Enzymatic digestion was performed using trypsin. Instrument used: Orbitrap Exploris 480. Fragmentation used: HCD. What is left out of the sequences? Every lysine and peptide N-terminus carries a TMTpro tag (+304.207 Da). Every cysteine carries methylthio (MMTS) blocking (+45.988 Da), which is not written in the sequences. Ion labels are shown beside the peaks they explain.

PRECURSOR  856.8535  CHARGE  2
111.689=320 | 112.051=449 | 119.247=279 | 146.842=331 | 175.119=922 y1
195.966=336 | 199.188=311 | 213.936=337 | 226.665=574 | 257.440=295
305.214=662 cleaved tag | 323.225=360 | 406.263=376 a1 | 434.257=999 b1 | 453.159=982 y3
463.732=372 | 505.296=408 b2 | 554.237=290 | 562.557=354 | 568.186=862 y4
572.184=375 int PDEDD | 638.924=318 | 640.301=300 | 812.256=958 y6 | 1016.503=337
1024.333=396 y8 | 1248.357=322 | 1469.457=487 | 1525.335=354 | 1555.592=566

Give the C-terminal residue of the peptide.
R, that is, arginine.

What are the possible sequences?
* EAPSPDEDDCER, 0.99

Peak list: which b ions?
b1 and b2.

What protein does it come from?
Zinc finger and BTB domain-containing protein 7B (ZBTB7B, O15156), residues 147 to 158.

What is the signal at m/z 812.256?
The peak at m/z 812.256 belongs to y6, i.e. the last 6 residues (EDDCER), charge 1+.

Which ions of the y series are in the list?
y1, y3, y4, y6 and y8.